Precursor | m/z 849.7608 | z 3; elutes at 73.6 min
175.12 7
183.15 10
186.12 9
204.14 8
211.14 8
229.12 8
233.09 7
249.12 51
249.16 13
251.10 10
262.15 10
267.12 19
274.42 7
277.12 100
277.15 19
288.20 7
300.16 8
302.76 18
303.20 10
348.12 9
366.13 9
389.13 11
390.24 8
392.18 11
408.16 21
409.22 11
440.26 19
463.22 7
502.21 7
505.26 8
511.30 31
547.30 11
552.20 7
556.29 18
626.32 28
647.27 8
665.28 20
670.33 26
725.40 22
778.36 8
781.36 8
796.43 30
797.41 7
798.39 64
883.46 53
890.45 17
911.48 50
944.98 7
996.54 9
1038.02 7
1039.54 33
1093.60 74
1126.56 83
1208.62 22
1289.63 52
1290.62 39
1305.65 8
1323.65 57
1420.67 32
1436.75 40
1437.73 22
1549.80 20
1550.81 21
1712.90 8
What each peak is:
204.14	y2
303.20	y3
440.26	y4
511.30	y5
626.32	y6
725.40	y7
796.43	y8
883.46	y9
996.54	y10
1093.60	y11
547.30	y11(2+)
1208.62	y12
1323.65	y13
1436.75	y14
1549.80	y15
1712.90	y16
186.12	y2-H2O
1305.65	y13-H2O
300.16	int. ADL
348.12	int. YSD-H2O
366.13	int. YSD
389.13	int. SDAD
390.24	int. LYL
392.18	int. DLY
463.22	int. ADLY
1550.81	y15+i
Peptide matches:
#1 AVYSDADLYLLDDPLSAVDAHVGK 99%
Modifications: none
Molecular formula: C114H175N27O39
Monoisotopic mass: 2546.2540 Da
Bond coverage: 15 of 23
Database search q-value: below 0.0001

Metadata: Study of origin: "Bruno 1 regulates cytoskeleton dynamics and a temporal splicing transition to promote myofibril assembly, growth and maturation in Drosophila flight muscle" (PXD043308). The sample material stems from Drosophila melanogaster. The peptides result from digestion with trypsin. Spectra were recorded on Q Exactive HF using HCD fragmentation.